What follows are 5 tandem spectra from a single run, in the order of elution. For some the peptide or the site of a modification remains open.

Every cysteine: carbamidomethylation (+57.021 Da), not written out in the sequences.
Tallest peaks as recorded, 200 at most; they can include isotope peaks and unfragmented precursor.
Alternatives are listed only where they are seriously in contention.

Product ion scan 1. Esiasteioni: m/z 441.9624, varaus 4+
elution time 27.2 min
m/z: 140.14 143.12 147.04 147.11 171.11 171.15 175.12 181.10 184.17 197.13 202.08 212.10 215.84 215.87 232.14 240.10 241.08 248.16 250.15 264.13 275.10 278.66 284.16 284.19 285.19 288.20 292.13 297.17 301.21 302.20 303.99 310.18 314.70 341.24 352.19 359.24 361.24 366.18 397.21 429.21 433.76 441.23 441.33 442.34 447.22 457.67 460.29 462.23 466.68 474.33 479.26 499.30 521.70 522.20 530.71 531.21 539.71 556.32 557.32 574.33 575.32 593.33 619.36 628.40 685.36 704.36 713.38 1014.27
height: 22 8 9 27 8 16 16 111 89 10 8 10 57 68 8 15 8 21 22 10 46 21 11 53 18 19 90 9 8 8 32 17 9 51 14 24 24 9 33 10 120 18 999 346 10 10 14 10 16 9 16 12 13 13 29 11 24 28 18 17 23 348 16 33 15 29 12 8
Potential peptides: {"EEDGHHSGTAGLGGTAIR": "90%"}
What each peak is: 175.12 is y1, 241.08 is b2-H2O, 250.15 is y5-H2O 2+, 278.66 is y6-H2O 2+, 288.20 is y2, 359.24 is y3, 460.29 is y4, 466.68 is b9-H2O 2+, 499.30 is y5-H2O, 530.71 is b11-H2O 2+, 531.21 is b11-H2O 2+ isotope, 539.71 is b11 2+, 556.32 is y6-H2O, 557.32 is y6-H2O isotope, 574.33 is y6

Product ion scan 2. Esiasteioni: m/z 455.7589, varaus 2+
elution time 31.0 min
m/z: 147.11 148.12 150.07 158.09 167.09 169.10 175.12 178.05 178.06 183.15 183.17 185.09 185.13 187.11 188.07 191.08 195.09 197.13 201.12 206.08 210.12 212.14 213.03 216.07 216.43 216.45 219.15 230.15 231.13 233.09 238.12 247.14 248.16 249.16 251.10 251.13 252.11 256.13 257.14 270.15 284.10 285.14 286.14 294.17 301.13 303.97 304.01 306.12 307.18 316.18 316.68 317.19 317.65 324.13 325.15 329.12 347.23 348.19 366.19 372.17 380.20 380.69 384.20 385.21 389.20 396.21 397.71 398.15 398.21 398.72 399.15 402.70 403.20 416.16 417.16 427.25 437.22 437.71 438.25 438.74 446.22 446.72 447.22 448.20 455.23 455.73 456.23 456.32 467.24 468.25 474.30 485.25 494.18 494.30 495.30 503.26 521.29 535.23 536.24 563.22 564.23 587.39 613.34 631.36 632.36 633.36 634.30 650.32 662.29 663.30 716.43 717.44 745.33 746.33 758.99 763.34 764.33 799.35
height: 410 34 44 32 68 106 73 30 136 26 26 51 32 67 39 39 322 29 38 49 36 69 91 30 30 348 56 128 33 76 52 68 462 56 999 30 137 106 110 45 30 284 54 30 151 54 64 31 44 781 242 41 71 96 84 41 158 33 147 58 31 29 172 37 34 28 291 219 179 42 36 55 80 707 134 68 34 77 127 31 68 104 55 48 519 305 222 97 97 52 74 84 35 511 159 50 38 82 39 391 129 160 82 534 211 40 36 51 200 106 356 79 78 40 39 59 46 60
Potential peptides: {"GHELSVIR": "90%"}
What each peak is: 158.09 is y1-NH3, 167.09 is a2, 175.12 is y1, 195.09 is b2, 306.12 is b3-H2O, 324.13 is b3, 427.25 is y7 2+, 437.22 is b4, 474.30 is y4, 587.39 is y5, 716.43 is y6, 717.44 is y6 isotope
Further peaks fit a co-eluting peptide: DYHFVTK, 2+, precursor 455.23. Ions: 147.11 is y1, 248.16 is y2, 347.23 is y3, 416.16 is b3, 494.30 is y4, 563.22 is b4, 631.36 is y5, 662.29 is b5, 763.34 is b6

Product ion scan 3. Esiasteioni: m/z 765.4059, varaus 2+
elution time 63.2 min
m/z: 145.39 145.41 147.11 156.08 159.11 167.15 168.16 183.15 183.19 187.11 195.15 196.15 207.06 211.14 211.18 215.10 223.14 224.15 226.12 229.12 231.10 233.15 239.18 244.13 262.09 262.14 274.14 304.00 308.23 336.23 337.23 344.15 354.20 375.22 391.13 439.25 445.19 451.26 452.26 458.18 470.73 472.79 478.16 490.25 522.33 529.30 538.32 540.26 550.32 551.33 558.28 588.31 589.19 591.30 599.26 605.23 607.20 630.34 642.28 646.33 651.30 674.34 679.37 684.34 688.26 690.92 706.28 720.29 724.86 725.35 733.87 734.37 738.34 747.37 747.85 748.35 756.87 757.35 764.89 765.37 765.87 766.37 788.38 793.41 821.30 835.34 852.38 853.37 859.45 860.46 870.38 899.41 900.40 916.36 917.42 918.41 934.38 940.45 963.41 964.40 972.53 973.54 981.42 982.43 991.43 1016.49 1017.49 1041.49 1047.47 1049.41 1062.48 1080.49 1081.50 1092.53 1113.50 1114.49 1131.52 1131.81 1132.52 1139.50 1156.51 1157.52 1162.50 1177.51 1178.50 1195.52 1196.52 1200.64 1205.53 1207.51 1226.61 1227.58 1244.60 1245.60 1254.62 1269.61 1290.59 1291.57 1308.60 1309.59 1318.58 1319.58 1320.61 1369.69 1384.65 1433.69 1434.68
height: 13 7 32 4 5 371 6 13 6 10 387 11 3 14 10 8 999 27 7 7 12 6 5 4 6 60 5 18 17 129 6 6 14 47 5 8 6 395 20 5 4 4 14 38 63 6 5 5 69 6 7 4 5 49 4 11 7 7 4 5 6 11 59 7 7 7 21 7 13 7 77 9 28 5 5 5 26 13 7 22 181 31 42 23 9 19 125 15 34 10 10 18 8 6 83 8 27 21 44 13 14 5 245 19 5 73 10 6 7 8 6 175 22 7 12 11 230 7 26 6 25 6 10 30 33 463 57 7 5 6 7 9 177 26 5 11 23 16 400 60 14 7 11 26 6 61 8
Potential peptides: {"TEVDLIGATTPEGVK": "90%"}
What each peak is: 147.11 is y1, 231.10 is b2, 445.19 is b4, 529.30 is y5, 540.26 is b5-H2O, 558.28 is b5, 630.34 is y6, 859.45 is y9, 860.46 is y9 isotope, 972.53 is y10, 973.54 is y10 isotope, 1200.64 is y12

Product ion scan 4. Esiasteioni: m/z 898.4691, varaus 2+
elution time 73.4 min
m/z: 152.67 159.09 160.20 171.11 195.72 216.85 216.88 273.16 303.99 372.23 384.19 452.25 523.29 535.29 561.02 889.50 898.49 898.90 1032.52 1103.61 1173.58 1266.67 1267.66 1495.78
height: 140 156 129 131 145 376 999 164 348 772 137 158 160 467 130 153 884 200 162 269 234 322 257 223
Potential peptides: {"GSGVTQYDVIQIYPQK": "90%"}
What each peak is: 372.23 is y3, 384.19 is b5-H2O, 535.29 is y4, 889.50 is y7, 1103.61 is y9, 1266.67 is y10, 1495.78 is y12

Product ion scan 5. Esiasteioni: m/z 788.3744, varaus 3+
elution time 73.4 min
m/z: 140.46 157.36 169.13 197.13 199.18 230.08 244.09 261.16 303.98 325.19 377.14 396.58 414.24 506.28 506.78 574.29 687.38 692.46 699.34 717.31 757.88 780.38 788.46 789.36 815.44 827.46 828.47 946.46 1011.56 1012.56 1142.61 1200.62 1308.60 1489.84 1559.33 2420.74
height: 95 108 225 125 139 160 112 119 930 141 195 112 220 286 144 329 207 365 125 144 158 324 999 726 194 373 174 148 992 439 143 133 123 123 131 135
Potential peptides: {"NDFQSGPASM[+15.9949]IGMPVQLGNQQK": "65%", "NDFQSGPASMIGM[+15.9949]PVQLGNQQK": "25%"}
What each peak is under the best match: 230.08 is b2, 377.14 is b3, 506.28 is y9 2+, 506.78 is y9 2+ isotope, 574.29 is y5, 687.38 is y6, 815.44 is y7, 1011.56 is y9, 1012.56 is y9 isotope, 1142.61 is y10

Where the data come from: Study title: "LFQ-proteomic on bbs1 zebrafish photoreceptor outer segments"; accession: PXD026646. The biological source of the sample is Danio rerio. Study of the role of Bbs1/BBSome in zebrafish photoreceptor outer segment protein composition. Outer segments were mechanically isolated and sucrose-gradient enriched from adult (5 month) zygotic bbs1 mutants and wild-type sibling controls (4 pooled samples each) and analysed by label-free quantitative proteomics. The sample: material: photoreceptor outer segments (retina); genotype: bbs1 knockout; time: adult, 5 months; extract: sucrose gradient enriched outer segments. The digestion used trypsin. Acquisition details: instrument Q Exactive HF, fragmentation HCD.